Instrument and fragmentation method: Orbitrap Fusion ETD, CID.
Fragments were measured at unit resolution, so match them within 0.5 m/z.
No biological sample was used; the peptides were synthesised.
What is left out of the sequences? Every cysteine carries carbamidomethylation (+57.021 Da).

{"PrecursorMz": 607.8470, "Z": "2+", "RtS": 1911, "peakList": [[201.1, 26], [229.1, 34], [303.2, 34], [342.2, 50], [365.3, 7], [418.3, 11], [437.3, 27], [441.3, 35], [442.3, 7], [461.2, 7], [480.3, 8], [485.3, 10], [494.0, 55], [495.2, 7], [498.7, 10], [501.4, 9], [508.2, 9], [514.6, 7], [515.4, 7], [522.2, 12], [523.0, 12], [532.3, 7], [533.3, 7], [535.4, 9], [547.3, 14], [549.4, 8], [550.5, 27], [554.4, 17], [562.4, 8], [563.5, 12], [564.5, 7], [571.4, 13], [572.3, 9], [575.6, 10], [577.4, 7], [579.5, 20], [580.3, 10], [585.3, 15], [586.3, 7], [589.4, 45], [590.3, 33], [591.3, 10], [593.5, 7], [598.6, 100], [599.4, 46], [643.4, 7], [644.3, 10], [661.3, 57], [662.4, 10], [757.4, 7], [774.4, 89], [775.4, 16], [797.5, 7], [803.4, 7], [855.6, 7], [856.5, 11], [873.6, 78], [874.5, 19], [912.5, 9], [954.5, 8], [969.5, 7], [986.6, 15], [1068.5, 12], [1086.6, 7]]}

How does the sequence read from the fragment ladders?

The precursor ion at m/z 607.8470 carries charge 2+, so its neutral mass is 1213.679 Da.

y ladder, starting at 19.018 for water plus a proton, read from the C-terminus:
y2 303.2: +284.2 = a mass that would fit F + H, or H + M(+15.99), or K/Q + R
y3 418.3: +115.1 = D
y4 547.3: +129.0 = E
y5 661.3: +114.0 = N
y6 774.4: +113.1 = L/I
y7 873.6: +99.2 = V
y8 986.6: +113.0 = L/I
Last y ion to whole peptide (MH+): 228.1 = a mass that would fit D + L/I, or E + V, or M + P, or N + N

b-ion series, N-terminus onward, starting at 1.007 (a proton):
b2 229.1: +228.1 = a mass that would fit D + L/I, or E + V, or M + P, or N + N
b3 342.2: +113.1 = L/I
b4 441.3: +99.1 = V
b5 554.4: +113.1 = L/I
b7 797.5: +243.1 = a mass that would fit D + K/Q, or E + N, or G + W, or R + S
b8 912.5: +115.0 = D
b9 1068.5: +156.0 = R
Interval from the last b ion to the full peptide (MH+ less H2O): 128.2 = K/Q

These steps get as far as (228.1 Da)LVLNEDR(K/Q), leaving the gaps open. Leu and Ile weigh the same, so both are written L.

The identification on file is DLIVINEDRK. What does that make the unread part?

DL accounts for the 228.1 gap (calc. 228.111).
The whole peptide comes to 1213.667 Da, against 1213.679 measured.

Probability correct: 0.99
Peak annotations:
ion	m/z
a2+	201.1
b2+	229.1
y2+	303.2
b3+	342.2
y3+	418.3
y7++	437.3
b4+	441.3
b4+ M+1	442.3
y8++	494.0
y4+	547.3
y9++	550.5
b5+	554.4
prec-H2O++	598.6
y5-H2O+	643.4
y5-NH3+	644.3
y5+	661.3
y5+ M+1	662.4
y6-NH3+	757.4
y6+	774.4
y6+ M+1	775.4
b7+	797.5
y7-H2O+	855.6
y7-NH3+	856.5
y7+	873.6
y7+ M+1	874.5
b8+	912.5
y8-NH3+	969.5
y8+	986.6
b9+	1068.5